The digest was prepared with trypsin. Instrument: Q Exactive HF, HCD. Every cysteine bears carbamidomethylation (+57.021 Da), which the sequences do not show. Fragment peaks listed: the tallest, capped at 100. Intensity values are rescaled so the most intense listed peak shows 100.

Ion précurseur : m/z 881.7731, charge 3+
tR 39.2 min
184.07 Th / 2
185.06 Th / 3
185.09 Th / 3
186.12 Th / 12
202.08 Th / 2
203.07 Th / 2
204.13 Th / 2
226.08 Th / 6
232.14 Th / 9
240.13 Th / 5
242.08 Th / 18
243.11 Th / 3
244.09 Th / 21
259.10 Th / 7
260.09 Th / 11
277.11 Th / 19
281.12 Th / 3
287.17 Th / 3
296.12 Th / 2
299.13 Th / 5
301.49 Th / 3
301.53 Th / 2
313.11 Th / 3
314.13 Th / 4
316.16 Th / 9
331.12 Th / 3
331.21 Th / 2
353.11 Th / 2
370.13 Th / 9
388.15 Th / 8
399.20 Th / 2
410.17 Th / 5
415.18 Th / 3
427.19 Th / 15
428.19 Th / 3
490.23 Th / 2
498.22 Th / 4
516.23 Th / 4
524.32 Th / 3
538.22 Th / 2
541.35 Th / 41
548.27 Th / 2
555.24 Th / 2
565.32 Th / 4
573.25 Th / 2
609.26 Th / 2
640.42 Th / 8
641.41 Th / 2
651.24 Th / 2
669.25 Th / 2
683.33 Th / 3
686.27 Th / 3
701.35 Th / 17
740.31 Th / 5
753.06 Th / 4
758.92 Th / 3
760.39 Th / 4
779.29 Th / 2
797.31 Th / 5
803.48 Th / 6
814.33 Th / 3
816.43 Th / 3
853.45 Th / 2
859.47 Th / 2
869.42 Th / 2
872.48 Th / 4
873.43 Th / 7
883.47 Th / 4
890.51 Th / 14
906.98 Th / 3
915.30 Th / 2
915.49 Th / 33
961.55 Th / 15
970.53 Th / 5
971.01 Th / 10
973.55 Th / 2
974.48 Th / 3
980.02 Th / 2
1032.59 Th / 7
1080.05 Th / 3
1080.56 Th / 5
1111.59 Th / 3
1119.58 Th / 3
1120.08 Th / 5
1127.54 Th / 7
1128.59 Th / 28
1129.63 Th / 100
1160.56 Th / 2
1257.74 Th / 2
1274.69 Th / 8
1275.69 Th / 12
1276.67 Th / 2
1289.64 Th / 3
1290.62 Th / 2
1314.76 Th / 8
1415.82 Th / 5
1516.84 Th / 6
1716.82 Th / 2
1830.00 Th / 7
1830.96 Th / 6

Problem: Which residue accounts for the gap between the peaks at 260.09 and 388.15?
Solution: With a residue mass of 128.06, glutamine (Q) matches the gap of 128.06.

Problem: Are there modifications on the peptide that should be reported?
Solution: No reportable modification.

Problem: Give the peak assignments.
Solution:
* 232.14 = y2 +GR
* 331.21 = y3 +V
* 541.35 = y5 +PL
* 640.42 = y6 +V
* 803.48 = y7 +Y
* 890.51 = y8 +S
* 961.55 = y9 +A
* 1032.59 = y10 +A
* 1129.63 = y11 +P
* 565.32 = y11(2+)
* 1257.74 = y12 +K
* 1314.76 = y13 +G
* 1415.82 = y14 +T
* 1516.84 = y15 +T
* 758.92 = y15(2+)
* 816.43 = y16(2+) +D
* 1830.00 = y18 +PT
* 915.49 = y18(2+)
* 1080.05 = y21(2+) +SNQ
* 1128.59 = y22(2+) +P
* 260.09 = b3 +GSD
* 388.15 = b4 +Q
* 686.27 = b7 +PSN
* 814.33 = b8 +Q
* 524.32 = y5-NH3
* 906.98 = y18-NH3(2+)
* 970.53 = y19-H2O(2+)
* 971.01 = y19-NH3(2+)
* 1119.58 = y22-H2O(2+)
* 1120.08 = y22-NH3(2+)
* 242.08 = b3-H2O
* 370.13 = b4-H2O
* 669.25 = b7-NH3
* 797.31 = b8-NH3
* 184.07 = internal SN-H2O
* 185.06 = internal SD-H2O
* 185.09 = internal PS
* 186.12 = internal GK
* 202.08 = internal SN
* 203.07 = internal SD
* 240.13 = internal PAA
* 243.11 = internal NQ
* 244.09 = internal DQ
* 281.12 = internal PSN-H2O
* 287.17 = internal TGK
* 296.12 = internal PTD-H2O
* 299.13 = internal PSN
* 313.11 = internal SDQ-H2O
* 314.13 = internal PTD
* 331.12 = internal SDQ
* 415.18 = internal PTDT
* 427.19 = internal QPSN
* 490.23 = internal PAASY
* 516.23 = internal PTDTT
* 573.25 = internal PTDTTG
* 1080.56 = y21(2+)+i

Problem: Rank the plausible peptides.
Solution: GSDQPSNQPTDTTGKPAASYVPLVGR 0.99

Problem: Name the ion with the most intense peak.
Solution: At m/z 1129.63 the ion is y11, which denotes the last 11 residues (PAASYVPLVGR), charge 1+.